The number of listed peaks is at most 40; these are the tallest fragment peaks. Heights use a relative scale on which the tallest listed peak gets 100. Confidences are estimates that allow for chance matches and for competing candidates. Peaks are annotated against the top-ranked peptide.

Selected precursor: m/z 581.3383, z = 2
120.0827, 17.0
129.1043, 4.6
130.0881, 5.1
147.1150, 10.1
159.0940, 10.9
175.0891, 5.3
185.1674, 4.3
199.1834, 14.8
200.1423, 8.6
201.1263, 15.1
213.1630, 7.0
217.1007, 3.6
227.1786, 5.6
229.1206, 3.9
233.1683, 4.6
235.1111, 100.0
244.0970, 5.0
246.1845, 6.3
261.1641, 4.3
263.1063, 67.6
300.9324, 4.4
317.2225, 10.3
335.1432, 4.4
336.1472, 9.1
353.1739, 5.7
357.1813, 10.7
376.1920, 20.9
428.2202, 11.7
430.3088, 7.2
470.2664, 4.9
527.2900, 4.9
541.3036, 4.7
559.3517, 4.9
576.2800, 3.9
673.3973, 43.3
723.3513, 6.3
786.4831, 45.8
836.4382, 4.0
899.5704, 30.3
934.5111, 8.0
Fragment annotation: 147.1150 (y1 +K); 246.1845 (y2 +V); 317.2225 (y3 +A); 430.3088 (y4 +L); 559.3517 (y5 +E); 673.3973 (y6 +N); 786.4831 (y7 +I); 899.5704 (y8 +L); 263.1063 (b2 +DF); 376.1920 (b3 +L); 129.1043 (y1-H2O); 130.0881 (y1-NH3); 235.1111 (a2); 199.1834 (int LI-CO); 227.1786 (int LI); 233.1683 (int FL-CO); 244.0970 (int NE); 261.1641 (int FL); 357.1813 (int INE); 428.2202 (int NELA); 470.2664 (int LINE); 120.0827 (imm. F)
Best candidate: DFLINELAVK (secure)
Elemental formula: C54H88N12O16; Theoretical neutral mass: 1160.6441 Da; Intensity explained: 79%; Bond coverage: 8 of 9; From protein: Isocitrate dehydrogenase [NADP] (icd, A0A1D2KYG9); Location: 167-176; Organism: Brochothrix thermosphacta; Precursor neutral mass: 1160.662 Da; Order not fixed by the main ion series: D1-F2

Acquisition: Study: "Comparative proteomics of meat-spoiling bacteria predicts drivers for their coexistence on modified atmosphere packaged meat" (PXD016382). Sample conditions: material: bacterial cells; medium: meat simulation medium; time: exponential growth phase. Digest: trypsin. Spectra were recorded on Q Exactive HF-X using HCD fragmentation.